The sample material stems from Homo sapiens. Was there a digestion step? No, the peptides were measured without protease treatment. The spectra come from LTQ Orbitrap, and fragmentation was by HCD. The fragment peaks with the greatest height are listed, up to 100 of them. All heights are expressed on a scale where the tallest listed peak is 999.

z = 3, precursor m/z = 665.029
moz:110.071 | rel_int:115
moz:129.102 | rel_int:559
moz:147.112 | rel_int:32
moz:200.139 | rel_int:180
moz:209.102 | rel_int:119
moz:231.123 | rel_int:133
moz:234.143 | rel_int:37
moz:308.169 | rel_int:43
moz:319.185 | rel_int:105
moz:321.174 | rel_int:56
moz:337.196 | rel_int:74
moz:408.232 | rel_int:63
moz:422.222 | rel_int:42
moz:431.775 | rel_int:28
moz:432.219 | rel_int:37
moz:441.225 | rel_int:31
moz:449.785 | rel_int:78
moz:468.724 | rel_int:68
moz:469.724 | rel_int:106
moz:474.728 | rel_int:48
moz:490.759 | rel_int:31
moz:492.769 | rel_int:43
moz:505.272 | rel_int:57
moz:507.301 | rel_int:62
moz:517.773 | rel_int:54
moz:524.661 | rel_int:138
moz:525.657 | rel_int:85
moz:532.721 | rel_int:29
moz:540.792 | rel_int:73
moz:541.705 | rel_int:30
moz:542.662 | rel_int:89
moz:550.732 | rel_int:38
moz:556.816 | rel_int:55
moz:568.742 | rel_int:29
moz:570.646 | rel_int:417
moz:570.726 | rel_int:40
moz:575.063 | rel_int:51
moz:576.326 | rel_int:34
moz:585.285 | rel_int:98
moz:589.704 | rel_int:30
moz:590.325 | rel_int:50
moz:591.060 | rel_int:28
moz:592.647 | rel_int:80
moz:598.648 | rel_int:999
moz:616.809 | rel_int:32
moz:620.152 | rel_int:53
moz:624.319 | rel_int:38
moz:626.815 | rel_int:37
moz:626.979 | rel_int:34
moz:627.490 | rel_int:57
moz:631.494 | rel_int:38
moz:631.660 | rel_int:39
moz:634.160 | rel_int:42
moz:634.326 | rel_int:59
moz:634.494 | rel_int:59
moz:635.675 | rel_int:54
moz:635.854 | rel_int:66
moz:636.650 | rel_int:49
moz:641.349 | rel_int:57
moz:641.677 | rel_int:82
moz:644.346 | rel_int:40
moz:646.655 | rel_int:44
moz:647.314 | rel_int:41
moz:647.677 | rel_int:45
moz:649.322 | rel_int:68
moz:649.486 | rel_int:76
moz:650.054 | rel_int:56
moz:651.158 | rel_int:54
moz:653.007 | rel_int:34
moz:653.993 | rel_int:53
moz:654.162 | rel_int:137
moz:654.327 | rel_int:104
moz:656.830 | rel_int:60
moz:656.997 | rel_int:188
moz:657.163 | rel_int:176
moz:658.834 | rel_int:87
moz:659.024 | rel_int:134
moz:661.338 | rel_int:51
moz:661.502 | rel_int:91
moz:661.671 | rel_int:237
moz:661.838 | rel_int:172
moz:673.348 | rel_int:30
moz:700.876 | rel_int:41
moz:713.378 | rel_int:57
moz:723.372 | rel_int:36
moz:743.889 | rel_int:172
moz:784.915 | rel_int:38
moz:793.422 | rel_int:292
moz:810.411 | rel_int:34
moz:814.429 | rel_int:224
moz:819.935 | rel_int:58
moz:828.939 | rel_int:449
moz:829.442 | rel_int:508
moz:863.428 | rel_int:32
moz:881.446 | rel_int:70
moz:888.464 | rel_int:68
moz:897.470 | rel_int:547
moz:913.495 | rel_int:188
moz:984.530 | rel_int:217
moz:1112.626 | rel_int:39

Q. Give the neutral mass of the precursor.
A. The neutral mass is 1992.065 Da, from (m/z − 1.00728) × 3.

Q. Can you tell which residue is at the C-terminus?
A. Lysine (K)

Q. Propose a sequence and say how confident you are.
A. AKHAVSEGTKAVTKYTSSK, almost certain, 99%

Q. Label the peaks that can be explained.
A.
110.071 → imm. H
129.102 → y1-H2O
147.112 → y1
200.139 → b2
234.143 → y2
308.169 → int(HAV)
319.185 → b3-H2O
321.174 → y3
337.196 → b3
408.232 → b4
422.222 → y4
432.219 → b9-H2O(2+)
441.225 → b9(2+)
492.769 → y9(2+)
505.272 → b10(2+)
507.301 → b5
540.792 → b11(2+)
556.816 → y10(2+)
576.326 → b6-H2O
585.285 → y5
590.325 → b12(2+)
598.648 → y17(3+)
635.854 → y12(2+)
641.349 → y18(3+)
659.024 → p-H2O(3+)
713.378 → y6
723.372 → b7
743.889 → y14(2+)
784.915 → y15-NH3(2+)
793.422 → y15(2+)
814.429 → y7
819.935 → y16-H2O(2+)
828.939 → y16(2+)
829.442 → y16(2+) M+1
863.428 → b9-H2O
881.446 → b9
888.464 → y17-H2O(2+)
897.470 → y17(2+)
913.495 → y8
984.530 → y9
1112.626 → y10